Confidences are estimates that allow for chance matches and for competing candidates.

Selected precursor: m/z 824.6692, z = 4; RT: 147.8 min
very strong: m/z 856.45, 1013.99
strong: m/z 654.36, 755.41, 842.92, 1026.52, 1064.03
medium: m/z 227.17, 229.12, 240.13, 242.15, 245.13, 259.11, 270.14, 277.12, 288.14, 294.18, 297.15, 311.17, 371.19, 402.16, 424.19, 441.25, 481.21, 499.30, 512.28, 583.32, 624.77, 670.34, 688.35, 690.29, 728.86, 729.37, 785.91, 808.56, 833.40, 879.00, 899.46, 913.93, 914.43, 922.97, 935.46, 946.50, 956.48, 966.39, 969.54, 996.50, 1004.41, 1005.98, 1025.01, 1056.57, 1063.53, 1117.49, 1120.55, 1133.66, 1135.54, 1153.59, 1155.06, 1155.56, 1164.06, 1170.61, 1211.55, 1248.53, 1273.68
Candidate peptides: {"SLSTEGLKPMFHQLDINDVNSITTAAAFFK": 0.99}
Chemical formula: C148H231N37O46S
Bond coverage: 16 of 29
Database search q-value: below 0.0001
What each peak is: y8 at 856.45, b18++ at 1013.99, y7 at 755.41, b10-H2O at 1026.52, b15++ at 842.92, y6 at 654.36, b19++ isotope at 1064.03, y11 at 1170.61, y2 at 294.18, b21-NH3++ at 1155.56, y5 at 583.32, y3 at 441.25, b17++ at 956.48, y9 at 969.54, y4 at 512.28, y10 at 1056.57, b16++ at 899.46, b19++ at 1063.53, b13++ isotope at 729.37, internal-QL at 242.15, b21-H2O++ at 1155.06, b13++ at 728.86, b4-H2O at 371.19, b7-H2O at 670.34, b21++ at 1164.06, internal-LD at 229.12, b20++ at 1120.55, b7 at 688.35, y11-NH3 at 1153.59, b3-H2O at 270.14

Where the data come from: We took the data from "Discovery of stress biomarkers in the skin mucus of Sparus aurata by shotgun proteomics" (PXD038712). The sample originates from Sparus aurata. Sample details: material: skin mucus; treatment: hypoxia. Proteins were cut into peptides with trypsin. Run on Q Exactive.